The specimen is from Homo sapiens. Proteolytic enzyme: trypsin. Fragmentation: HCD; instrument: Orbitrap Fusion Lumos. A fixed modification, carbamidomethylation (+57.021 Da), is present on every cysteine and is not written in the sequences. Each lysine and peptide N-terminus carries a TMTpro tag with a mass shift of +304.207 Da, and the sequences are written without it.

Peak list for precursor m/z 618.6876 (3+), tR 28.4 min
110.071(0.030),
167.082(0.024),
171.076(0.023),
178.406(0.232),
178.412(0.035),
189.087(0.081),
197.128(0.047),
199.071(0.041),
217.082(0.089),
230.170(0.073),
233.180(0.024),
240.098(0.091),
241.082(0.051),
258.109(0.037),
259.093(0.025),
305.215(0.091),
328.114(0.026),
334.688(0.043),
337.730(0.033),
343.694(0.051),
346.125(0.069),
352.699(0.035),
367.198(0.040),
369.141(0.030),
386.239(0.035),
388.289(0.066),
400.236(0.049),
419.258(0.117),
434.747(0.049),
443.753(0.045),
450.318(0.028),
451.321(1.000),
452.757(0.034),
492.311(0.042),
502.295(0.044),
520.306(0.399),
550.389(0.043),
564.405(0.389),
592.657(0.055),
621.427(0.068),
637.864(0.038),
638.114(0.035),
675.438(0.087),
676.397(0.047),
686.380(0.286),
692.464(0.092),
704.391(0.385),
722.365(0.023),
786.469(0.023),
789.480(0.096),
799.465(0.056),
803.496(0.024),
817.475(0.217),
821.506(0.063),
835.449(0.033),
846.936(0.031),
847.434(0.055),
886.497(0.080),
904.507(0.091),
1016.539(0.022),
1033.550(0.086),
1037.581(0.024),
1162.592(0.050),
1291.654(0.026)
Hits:
#1 NTPSISEEQIK 0.99
Intensity explained: 74%; Cleavages seen: 9 of 10; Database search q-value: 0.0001; Taxon: Homo sapiens; Measured neutral mass: 1853.041 Da; Stretches of unproven order: P3-S4
Identified fragments:
110.071(0.030) (?),
167.082(0.024) (?),
171.076(0.023) (?),
178.406(0.232) (?),
178.412(0.035) (?),
189.087(0.081) (int. SE-CO),
197.128(0.047) (?),
199.071(0.041) (int. SE-H2O),
217.082(0.089) (int. SE),
230.170(0.073) (?),
233.180(0.024) (?),
240.098(0.091) (int. EQ-H2O),
241.082(0.051) (int. EE-H2O),
258.109(0.037) (int. EQ),
259.093(0.025) (int. EE),
305.215(0.091) (cleaved tag),
328.114(0.026) (int. SEE-H2O),
334.688(0.043) (?),
337.730(0.033) (?),
343.694(0.051) (?),
346.125(0.069) (int. SEE),
352.699(0.035) (?),
367.198(0.040) (?),
369.141(0.030) (?),
386.239(0.035) (?),
388.289(0.066) (?),
400.236(0.049) (?),
419.258(0.117) (b1),
434.747(0.049) (?),
443.753(0.045) (?),
450.318(0.028) (?),
451.321(1.000) (y1),
452.757(0.034) (?),
492.311(0.042) (a2),
502.295(0.044) (b2-H2O),
520.306(0.399) (b2),
550.389(0.043) (?),
564.405(0.389) (y2),
592.657(0.055) (?),
621.427(0.068) (?),
637.864(0.038) (?),
638.114(0.035) (?),
675.438(0.087) (y3-NH3),
676.397(0.047) (a4),
686.380(0.286) (b4-H2O),
692.464(0.092) (y3),
704.391(0.385) (b4),
722.365(0.023) (?),
786.469(0.023) (?),
789.480(0.096) (a5),
799.465(0.056) (b5-H2O),
803.496(0.024) (y4-H2O),
817.475(0.217) (b5),
821.506(0.063) (y4),
835.449(0.033) (?),
846.936(0.031) (?),
847.434(0.055) (?),
886.497(0.080) (b6-H2O),
904.507(0.091) (b6),
1016.539(0.022) (?),
1033.550(0.086) (b7),
1037.581(0.024) (y6),
1162.592(0.050) (b8),
1291.654(0.026) (?)